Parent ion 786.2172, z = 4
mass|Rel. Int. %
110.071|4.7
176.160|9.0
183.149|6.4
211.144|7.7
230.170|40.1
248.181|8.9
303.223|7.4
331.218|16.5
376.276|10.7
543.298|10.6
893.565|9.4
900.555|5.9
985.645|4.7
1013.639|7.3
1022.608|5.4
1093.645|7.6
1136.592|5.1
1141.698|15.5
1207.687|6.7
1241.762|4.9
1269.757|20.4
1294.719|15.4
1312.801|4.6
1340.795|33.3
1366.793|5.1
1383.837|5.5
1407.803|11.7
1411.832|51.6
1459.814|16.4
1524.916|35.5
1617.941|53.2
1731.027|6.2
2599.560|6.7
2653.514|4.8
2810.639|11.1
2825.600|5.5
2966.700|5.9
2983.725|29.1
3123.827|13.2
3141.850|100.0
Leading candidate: [+229.1629]-TPDK[+229.1629]LQQAALPLLSNAEC[+57.0215]K[+229.1629]K[+229.1629]
Confidence in the match: very high, 99%
Other candidates: -
Monoisotopic mass: 3140.8403 Da
Precursor error: -0.2 ppm
Bonds covered: 16 of 19
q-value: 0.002
Observed mass: 3140.840 Da
Fragment assignments: LP-CO internal = 183.149; LP internal = 211.144; cleaved tag = 230.170; a1 = 303.223; b1 = 331.218; y1 = 376.276; b3 = 543.298; y3 = 893.565; b4 = 900.555; a5 = 985.645; b5 = 1013.639; y4 = 1022.608; y5 = 1093.645; b6 = 1141.698; y6 = 1207.687; a7 = 1241.762; b7 = 1269.757; y7 = 1294.719; a8 = 1312.801; b8 = 1340.795; a9 = 1383.837; y8 = 1407.803; b9 = 1411.832; b10 = 1524.916; y10 = 1617.941; y11 = 1731.027; y17 = 2599.560; p = 3141.850

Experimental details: The sample is from Homo sapiens. Recorded for this sample: material: esophageal biopsy; multiplexed: Barrett's esophagus, paired adjacent normal and non-Barrett's control biopsies. Protease: trypsin. Acquired on Q Exactive HF-X. Fragment m/z values are singly charged equivalents where a charge could be assigned, and as recorded otherwise.